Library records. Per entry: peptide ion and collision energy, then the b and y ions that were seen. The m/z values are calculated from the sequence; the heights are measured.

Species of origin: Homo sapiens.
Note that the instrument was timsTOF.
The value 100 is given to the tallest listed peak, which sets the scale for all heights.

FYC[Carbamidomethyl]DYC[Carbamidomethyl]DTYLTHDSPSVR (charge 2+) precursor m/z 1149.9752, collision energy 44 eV
586.20 = 100 = b(4); 797.39 = 79 = y(7); 898.44 = 75 = y(8); 1174.59 = 60 = y(10); 1288.43 = 49 = b(9);
1401.51 = 100 = b(10)

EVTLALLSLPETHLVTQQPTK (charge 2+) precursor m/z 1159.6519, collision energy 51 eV
345.21 = 89 = y(3); 443.25 = 63 = b(4); 473.27 = 43 = y(4); 514.29 = 92 = b(5); 601.33 = 31 = y(5);
627.37 = 46 = b(6); 740.46 = 59 = b(7); 827.49 = 100 = b(8); 1152.64 = 26 = y(10); 1378.73 = 57 = y(12)

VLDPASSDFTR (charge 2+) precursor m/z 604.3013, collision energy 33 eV
213.16 = 33 = b(2); 276.17 = 16 = y(2); 328.19 = 16 = b(3); 423.24 = 19 = y(3); 425.24 = 27 = b(4);
538.26 = 19 = y(4); 625.29 = 21 = y(5); 712.33 = 31 = y(6); 783.36 = 73 = y(7); 785.37 = 23 = b(8);
880.42 = 100 = y(8); 995.44 = 91 = y(9); 1108.53 = 8 = y(10)

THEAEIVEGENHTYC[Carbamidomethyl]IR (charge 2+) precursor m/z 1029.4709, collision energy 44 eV
439.19 = 94 = b(4); 568.24 = 36 = b(5); 611.30 = 43 = y(4); 681.32 = 36 = b(6); 712.34 = 59 = y(5);
780.39 = 86 = b(7); 909.43 = 67 = b(8); 1095.50 = 31 = b(10); 1149.51 = 35 = y(9); 1209.54 = 41 = b(11);
1278.55 = 100 = y(10); 1490.71 = 45 = y(12)

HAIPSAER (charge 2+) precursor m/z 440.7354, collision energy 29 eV
209.10 = 11 = b(2); 304.16 = 8 = y(2); 322.19 = 12 = b(3); 375.20 = 5 = y(3); 462.23 = 4 = y(4);
506.27 = 4 = b(5); 559.28 = 100 = y(5); 577.31 = 7 = b(6); 672.37 = 44 = y(6); 743.40 = 57 = y(7)

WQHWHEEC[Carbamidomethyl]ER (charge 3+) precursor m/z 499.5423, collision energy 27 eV
315.15 = 39 = b(2); 388.17 = 35 = b(5) 2+; 430.17 = 25 = y(6) 2+; 452.20 = 23 = b(3); 464.19 = 39 = y(3);
523.21 = 34 = y(7) 2+; 591.74 = 63 = y(8) 2+; 593.23 = 44 = y(4); 638.28 = 34 = b(4); 655.77 = 64 = y(9) 2+;
722.28 = 100 = y(5); 859.34 = 49 = y(6); 1045.42 = 15 = y(7)

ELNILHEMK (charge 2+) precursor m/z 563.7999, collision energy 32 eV
278.15 = 60 = y(2); 357.18 = 100 = b(3); 407.20 = 85 = y(3); 544.25 = 45 = y(4); 657.34 = 59 = y(5);
770.42 = 50 = y(6); 884.47 = 52 = y(7); 997.55 = 58 = y(8)

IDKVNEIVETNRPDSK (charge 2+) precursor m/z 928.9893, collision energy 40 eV
446.22 = 50 = y(4); 456.28 = 77 = b(4); 699.37 = 62 = b(6); 812.45 = 45 = b(7); 946.46 = 50 = y(8);
1040.56 = 100 = b(9); 1045.53 = 49 = y(9); 1158.61 = 24 = y(10); 1401.70 = 39 = y(12); 1411.75 = 20 = b(12)

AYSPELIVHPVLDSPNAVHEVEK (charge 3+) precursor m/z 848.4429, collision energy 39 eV
235.11 = 100 = b(2); 322.14 = 57 = b(3); 375.22 = 79 = y(3); 504.27 = 57 = y(4); 511.77 = 71 = y(9) 2+;
548.24 = 51 = b(5); 555.28 = 34 = y(10) 2+; 641.33 = 60 = y(5); 661.32 = 28 = b(6); 669.34 = 54 = y(12) 2+;
740.39 = 67 = y(6); 767.40 = 94 = y(14) 2+; 774.40 = 40 = b(7); 811.43 = 65 = y(7); 835.93 = 62 = y(15) 2+;
885.46 = 54 = y(16) 2+; 902.47 = 32 = b(17) 2+; 925.47 = 55 = y(8); 942.00 = 62 = y(17) 2+; 998.55 = 72 = y(18) 2+;
1010.53 = 52 = b(9); 1020.53 = 48 = b(19) 2+; 1022.53 = 39 = y(9); 1109.56 = 21 = y(10); 1111.59 = 65 = y(20) 2+;
1155.11 = 87 = y(21) 2+; 1206.65 = 35 = b(11); 1224.59 = 51 = y(11); 1236.64 = 42 = y(22) 2+; 1434.76 = 28 = b(13);
1533.79 = 45 = y(14)

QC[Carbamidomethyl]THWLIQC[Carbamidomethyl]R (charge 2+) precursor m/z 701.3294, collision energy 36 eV
289.10 = 16 = b(2); 335.15 = 38 = y(2); 463.21 = 100 = y(3); 527.20 = 30 = b(4); 576.29 = 55 = y(4);
689.38 = 55 = y(5); 713.28 = 55 = b(5); 826.37 = 23 = b(6); 875.46 = 29 = y(6); 1012.51 = 55 = y(7);
1113.56 = 18 = y(8)

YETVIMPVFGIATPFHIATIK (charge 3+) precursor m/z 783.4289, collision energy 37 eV
293.11 = 97 = b(2); 394.16 = 76 = b(3); 432.28 = 65 = y(4); 463.78 = 61 = y(8) 2+; 493.23 = 85 = b(4);
514.30 = 89 = y(9) 2+; 545.37 = 42 = y(5); 549.82 = 82 = y(10) 2+; 606.31 = 70 = b(5); 606.36 = 51 = y(11) 2+;
634.87 = 79 = y(12) 2+; 682.42 = 43 = y(6); 708.41 = 61 = y(13) 2+; 737.35 = 59 = b(6); 806.47 = 93 = y(15) 2+;
834.41 = 53 = b(7); 871.99 = 93 = y(16) 2+; 926.55 = 59 = y(8); 928.53 = 100 = y(17) 2+; 933.48 = 47 = b(8);
978.06 = 80 = y(18) 2+; 1027.59 = 28 = y(9); 1028.59 = 25 = y(19) 2+; 1080.54 = 23 = b(9); 1098.63 = 49 = y(10);
1137.56 = 65 = b(10); 1211.71 = 43 = y(11); 1268.74 = 35 = y(12); 1415.80 = 40 = y(13); 1514.87 = 79 = y(14);
1611.93 = 21 = y(15)

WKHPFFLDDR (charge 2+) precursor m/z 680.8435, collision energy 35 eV
290.15 = 100 = y(2); 315.18 = 69 = b(2); 405.17 = 60 = y(3); 452.24 = 64 = b(3); 518.26 = 18 = y(4);
549.29 = 32 = b(4); 665.33 = 26 = y(5); 696.36 = 28 = b(5); 812.39 = 31 = y(6); 909.45 = 53 = y(7);
1046.51 = 39 = y(8); 1071.54 = 23 = b(8); 1186.57 = 18 = b(9)

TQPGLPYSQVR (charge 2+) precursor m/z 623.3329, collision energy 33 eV
230.11 = 15 = b(2); 274.19 = 4 = y(2); 327.17 = 1 = b(3); 384.19 = 3 = b(4); 402.25 = 2 = y(3);
489.28 = 5 = y(4); 497.27 = 6 = b(5); 594.32 = 3 = b(6); 652.34 = 3 = y(5); 749.39 = 100 = y(6);
757.39 = 2 = b(7); 862.48 = 9 = y(7); 919.50 = 10 = y(8); 1016.55 = 62 = y(9)